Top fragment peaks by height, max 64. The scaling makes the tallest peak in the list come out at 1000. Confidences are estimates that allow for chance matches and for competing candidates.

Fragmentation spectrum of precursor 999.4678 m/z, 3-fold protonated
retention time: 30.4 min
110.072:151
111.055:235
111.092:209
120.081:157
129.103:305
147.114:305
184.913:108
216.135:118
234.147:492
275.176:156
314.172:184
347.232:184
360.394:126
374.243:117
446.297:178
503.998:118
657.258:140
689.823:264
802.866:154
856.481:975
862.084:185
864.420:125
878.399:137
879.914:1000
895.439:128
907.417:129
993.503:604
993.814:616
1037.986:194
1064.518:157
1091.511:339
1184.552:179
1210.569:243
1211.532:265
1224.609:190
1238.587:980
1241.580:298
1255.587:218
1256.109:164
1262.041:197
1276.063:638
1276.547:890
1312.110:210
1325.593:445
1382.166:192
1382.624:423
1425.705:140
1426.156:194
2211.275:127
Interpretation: AYREEVQSGAFPGPEHGFDMSEEVLSK
Chance of being right: 90%
Formula: C131H194N34O45S; Error: +5.3 ppm; Bond coverage: 12 of 26; Protein match: 3-methyl-2-oxobutanoate hydroxymethyltransferase (panB, A0A1M6DZG1); Precursor neutral mass: 2995.382 Da
Fragment matches:
110.072,immonium H
120.081,immonium F
129.103,y1-H2O
147.114,y1
216.135,y2-H2O
234.147,y2
347.232,y3
446.297,y4
689.823,y12++
802.866,y14++
878.399,b16++
879.914,y16++
1037.986,b19++
1091.511,b10
1184.552,y10
1211.532,b22++
1238.587,b11
1241.580,y11
1276.063,b23++
1325.593,b24++

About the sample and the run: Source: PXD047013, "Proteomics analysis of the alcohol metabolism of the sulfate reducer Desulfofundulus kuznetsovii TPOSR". The sample originates from Desulfofundulus sp. TPOSR. Sample conditions: strain: TPOSR (DSM 110707); genome: GCF_011393055.1; material: cells; treatment: lactate (20 mM) as electron donor; time: mid-exponential phase. The digestion used trypsin. The measurements used Orbitrap Exploris 480 as the mass spectrometer and HCD for fragmentation.